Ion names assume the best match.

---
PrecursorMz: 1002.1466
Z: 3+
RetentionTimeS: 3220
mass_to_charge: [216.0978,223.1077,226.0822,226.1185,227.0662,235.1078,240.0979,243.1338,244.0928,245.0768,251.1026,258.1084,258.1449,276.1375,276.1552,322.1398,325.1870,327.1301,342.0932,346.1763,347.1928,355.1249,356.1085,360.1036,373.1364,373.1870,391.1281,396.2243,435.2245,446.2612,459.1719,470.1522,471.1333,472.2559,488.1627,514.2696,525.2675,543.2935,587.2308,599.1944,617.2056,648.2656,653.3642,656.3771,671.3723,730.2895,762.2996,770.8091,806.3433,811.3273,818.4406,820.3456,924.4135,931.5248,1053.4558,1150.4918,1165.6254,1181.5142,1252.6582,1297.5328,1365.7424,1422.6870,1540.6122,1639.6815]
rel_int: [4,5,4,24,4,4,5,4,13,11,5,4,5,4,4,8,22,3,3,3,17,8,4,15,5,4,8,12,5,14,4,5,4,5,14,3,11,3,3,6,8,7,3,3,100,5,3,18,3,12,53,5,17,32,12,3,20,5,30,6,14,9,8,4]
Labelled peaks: 276.1552 -> y2+, 347.1928 -> y3+, 446.2612 -> y4+, 671.3723 -> y6+, 818.4406 -> y7+, 931.5248 -> y8+, 1165.6254 -> y10+, 1252.6582 -> y11+, 1365.7424 -> y12+, 244.0928 -> b2+, 391.1281 -> b3+, 648.2656 -> b5+, 811.3273 -> b6+, 924.4135 -> b7+, 1053.4558 -> b8+, 1181.5142 -> b9+, 1540.6122 -> b12+, 770.8091 -> b12++, 1639.6815 -> b13+, 820.3456 -> b13++, 258.1449 -> y2-H2O+, 653.3642 -> y6-H2O+, 226.0822 -> b2-H2O+, 227.0662 -> b2-NH3+, 327.1301 -> b3-CH4SO+, 762.2996 -> b12-NH3++, 216.0978 -> a2+, 223.1077 -> SY-CO internal, 226.1185 -> PQ internal, 235.1078 -> YA internal, 240.0979 -> EQ-H2O internal, 243.1338 -> LE internal, 245.0768 -> DE internal, 251.1026 -> SY internal, 258.1084 -> EQ internal, 276.1375 -> M[+15.9949]K internal, 322.1398 -> SYA internal, 325.1870 -> PQV internal, 342.0932 -> DED-H2O internal, 355.1249 -> EQD-H2O internal, 360.1036 -> DED internal, 373.1364 -> EQD internal, 373.1870 -> FPQ internal, 396.2243 -> PQVA internal, 435.2245 -> LSYA internal, 459.1719 -> DEDV internal, 472.2559 -> FPQV internal, 488.1627 -> QDED internal, 525.2675 -> PQVAE internal
ID: NEM[+15.9949]KEYLEQDEDVLSYALFPQVAEK
Conf.: very strong, 99%
Not ruled out: nothing close
Modified residues: oxidation on M3
Molecular formula: C133H202N30O47S
Calculated monoisotopic mass: 3003.4059 Da
Precursor mass error: +4.0 ppm
Share of listed intensity explained: 90%
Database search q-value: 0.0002
From protein: Conserved carboxylase region (Cthe_0701, A3DDA7)
Protein positions: 415-439
Protein's organism: Acetivibrio thermocellus
Precursor neutral mass: 3003.418 Da

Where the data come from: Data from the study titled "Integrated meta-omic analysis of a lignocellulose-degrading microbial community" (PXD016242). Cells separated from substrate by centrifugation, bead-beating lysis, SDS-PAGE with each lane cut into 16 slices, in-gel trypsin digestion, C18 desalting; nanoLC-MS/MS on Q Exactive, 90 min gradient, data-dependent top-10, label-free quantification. Experimental condition: organism: SEM1b microbial consortium (Ruminiclostridium thermocellum, Coprothermobacter proteolyticus, Methanothermobacter thermautotrophicus and others); material: cells from culture; medium: spruce cellulose medium; time: 23 h. Proteins were digested with trypsin. Instrument and fragmentation method: Q Exactive, HCD.